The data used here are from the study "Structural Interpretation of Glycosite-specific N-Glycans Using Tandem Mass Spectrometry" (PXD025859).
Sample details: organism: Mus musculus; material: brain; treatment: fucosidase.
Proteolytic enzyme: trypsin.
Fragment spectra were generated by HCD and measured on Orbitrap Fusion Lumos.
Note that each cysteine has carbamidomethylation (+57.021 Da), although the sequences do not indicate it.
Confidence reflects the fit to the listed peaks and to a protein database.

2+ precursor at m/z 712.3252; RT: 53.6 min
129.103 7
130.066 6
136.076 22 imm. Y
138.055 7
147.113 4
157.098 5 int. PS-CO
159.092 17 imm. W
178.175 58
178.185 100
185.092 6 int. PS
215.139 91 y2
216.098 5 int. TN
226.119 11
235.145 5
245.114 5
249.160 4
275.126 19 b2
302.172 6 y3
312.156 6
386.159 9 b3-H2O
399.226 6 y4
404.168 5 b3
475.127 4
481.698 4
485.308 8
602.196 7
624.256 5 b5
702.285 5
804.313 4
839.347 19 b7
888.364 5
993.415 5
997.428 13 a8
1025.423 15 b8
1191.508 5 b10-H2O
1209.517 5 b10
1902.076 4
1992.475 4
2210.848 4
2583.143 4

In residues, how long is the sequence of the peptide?
12 residues long.

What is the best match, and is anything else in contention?
- HHEGYTNWPSPV 0.99

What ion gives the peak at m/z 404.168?
The peak at m/z 404.168 is assigned to b3, which represents the first 3 residues (HHE), charge 1+.

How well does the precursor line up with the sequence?
We calculate m/z 712.3231, so the error is +2.9 ppm.

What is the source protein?
Tissue alpha-L-fucosidase (FUCA1, Q2KIM0, Bos taurus), residues 141 to 152.

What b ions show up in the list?
b2, b3, b5, b7, b8 and b10.